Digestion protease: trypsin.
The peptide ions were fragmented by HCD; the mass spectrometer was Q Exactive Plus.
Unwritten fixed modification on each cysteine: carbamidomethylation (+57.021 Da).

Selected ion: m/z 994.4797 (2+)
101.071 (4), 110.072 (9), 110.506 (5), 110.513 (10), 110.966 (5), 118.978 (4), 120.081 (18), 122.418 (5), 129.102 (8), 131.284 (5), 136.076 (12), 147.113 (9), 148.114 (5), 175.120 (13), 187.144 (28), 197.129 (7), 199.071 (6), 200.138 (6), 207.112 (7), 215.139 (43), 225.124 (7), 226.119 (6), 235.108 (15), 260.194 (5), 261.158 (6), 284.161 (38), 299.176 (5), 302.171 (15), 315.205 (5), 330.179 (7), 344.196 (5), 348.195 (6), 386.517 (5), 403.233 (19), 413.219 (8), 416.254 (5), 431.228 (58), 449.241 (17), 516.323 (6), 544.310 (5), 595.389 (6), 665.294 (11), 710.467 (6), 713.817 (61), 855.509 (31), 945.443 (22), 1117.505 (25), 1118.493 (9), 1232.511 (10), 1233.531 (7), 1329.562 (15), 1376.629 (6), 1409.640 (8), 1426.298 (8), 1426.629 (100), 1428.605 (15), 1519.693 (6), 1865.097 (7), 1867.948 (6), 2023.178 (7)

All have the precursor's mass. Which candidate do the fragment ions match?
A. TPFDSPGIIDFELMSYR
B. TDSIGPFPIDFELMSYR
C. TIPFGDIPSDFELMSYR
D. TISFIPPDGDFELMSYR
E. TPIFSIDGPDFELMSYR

Best fit: D
Count of matched b and y ions: 2 for A, 2 for B, 3 for C, 11 for D and 4 for E.

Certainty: almost certain, 99%
Assigned peaks:
m/z 120.081: imm F
m/z 136.076: imm Y
m/z 175.120: y1
m/z 187.144: a2
m/z 197.129: b2-H2O
m/z 207.112: internal SF-CO
m/z 215.139: b2
m/z 235.108: internal SF
m/z 261.158: internal FI
m/z 284.161: b3-H2O
m/z 302.171: b3
m/z 431.228: b4-H2O
m/z 449.241: b4
m/z 544.310: b5-H2O
m/z 665.294: y11(2+)
m/z 713.817: y12(2+)
m/z 945.443: y7
m/z 1117.505: y9
m/z 1232.511: y10
m/z 1329.562: y11
m/z 1426.629: y12